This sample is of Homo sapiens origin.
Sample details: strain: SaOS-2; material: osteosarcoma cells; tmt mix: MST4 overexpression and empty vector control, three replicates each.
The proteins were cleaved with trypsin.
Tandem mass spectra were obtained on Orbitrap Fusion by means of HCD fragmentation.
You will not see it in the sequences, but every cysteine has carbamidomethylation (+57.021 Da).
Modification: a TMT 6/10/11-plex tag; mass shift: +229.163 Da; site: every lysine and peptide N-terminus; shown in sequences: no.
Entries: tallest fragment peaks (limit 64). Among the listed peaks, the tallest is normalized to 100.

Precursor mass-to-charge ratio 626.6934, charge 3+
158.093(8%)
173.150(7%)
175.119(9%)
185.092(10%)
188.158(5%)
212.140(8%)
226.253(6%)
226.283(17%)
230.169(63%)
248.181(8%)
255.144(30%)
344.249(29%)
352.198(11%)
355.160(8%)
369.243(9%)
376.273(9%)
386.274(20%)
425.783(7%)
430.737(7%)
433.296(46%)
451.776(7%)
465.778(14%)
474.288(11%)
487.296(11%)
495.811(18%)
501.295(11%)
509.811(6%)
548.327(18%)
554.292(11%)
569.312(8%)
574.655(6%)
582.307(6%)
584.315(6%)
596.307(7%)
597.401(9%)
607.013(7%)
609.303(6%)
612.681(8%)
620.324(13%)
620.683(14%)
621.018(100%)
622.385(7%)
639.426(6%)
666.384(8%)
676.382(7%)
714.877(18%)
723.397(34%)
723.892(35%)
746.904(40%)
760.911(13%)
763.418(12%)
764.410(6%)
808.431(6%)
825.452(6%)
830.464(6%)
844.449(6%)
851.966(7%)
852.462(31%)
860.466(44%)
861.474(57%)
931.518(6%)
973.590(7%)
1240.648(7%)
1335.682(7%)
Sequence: RPRPPNAPSQDGK
Posterior probability: 99%
Calculated monoisotopic mass: 1877.0637 Da | Precursor mass error: -2.8 ppm | Intensity explained: 51% | From protein: Y-box-binding protein 3 (YBX3, P16989) | Species: Homo sapiens | Residues whose order the peaks leave open: P2-R3, P4-N6
Identified fragments: 376.273 = y1, 433.296 = y2, 548.327 = y3, 676.382 = y4, 763.418 = y5, 860.466 = y6, 430.737 = y6²⁺, 931.518 = y7, 620.324 = y10²⁺, 746.904 = y12²⁺, 386.274 = b1, 639.426 = b3, 474.288 = b6²⁺, 509.811 = b7²⁺, 723.397 = b11²⁺, 465.778 = b6-NH3²⁺, 501.295 = b7-NH3²⁺, 714.877 = b11-NH3²⁺, 620.683 = prec-H2O³⁺, 621.018 = prec-NH3³⁺, 185.092 = int. PS, 230.169 = cleaved tag